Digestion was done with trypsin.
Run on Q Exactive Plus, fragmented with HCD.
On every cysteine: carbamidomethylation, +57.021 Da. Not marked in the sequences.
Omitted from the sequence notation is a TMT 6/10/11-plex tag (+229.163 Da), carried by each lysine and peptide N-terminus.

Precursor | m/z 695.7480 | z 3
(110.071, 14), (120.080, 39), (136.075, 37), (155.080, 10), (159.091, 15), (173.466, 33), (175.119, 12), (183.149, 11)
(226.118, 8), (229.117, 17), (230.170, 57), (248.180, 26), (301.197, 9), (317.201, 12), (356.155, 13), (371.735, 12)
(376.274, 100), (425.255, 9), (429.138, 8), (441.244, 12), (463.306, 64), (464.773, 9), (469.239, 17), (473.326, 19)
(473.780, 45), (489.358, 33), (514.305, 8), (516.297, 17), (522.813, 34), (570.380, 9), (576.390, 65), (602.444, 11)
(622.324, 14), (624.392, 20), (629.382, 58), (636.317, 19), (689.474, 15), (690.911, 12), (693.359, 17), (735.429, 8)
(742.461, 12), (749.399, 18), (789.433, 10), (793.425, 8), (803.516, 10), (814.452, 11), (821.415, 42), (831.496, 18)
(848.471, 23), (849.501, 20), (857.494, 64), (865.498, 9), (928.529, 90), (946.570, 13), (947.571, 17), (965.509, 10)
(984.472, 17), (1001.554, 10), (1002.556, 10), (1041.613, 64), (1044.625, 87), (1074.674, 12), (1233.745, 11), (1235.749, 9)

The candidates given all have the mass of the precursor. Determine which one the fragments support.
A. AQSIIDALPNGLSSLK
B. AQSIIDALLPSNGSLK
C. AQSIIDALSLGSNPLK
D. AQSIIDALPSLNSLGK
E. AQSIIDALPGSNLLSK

Candidate E.

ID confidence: very strong, 99%
Peaks accounted for: 376.274 y(1), 928.529 b(7), 1044.625 y(8), 576.390 y(3), 857.494 b(6), 1041.613 b(8), 463.306 y(2), 629.382 b(4), 230.170 tag ion, 522.813 y(8) 2+, 469.239 int. PGSNL, 229.117 int. ID, 947.571 y(7), 516.297 b(3), 689.474 y(4), 356.155 int. PGSN, 742.461 b(5), 155.080 int. PG, 803.516 y(5), 514.305 y(8)-NH3 2+